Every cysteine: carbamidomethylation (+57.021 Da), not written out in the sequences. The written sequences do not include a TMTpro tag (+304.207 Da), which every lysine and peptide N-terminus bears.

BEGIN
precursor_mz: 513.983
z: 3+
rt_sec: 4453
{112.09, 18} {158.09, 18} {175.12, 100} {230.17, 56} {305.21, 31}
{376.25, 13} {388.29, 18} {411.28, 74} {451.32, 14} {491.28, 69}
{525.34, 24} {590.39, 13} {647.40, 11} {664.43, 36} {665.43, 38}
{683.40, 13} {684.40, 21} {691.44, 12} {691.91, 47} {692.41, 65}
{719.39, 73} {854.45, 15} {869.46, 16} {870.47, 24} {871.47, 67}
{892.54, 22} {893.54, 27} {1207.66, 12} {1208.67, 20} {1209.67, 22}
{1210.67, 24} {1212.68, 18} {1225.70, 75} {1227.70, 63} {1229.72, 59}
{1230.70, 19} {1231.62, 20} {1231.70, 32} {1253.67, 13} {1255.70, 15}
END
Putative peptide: ADIDLTKR
How sure: 50%
Close rivals: ADLDITKR (prob. 50%)
The I/L forms fit the peaks equally well.
Assigned peaks for the leading candidate: 175.12 [y1], 411.28 [y4²⁺], 525.34 [y6²⁺], 376.25 [b1], 491.28 [b2], 719.39 [b4], 158.09 [y1-NH3], 590.39 [y2-NH3], 691.44 [y3-NH3], 112.09 [immonium R-NH3], 305.21 [tag ion]

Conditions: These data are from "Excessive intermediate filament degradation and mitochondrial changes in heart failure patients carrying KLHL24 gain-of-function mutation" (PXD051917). This sample is of Homo sapiens origin. Protease used: trypsin. How were the spectra acquired? On Orbitrap Exploris 480, using HCD.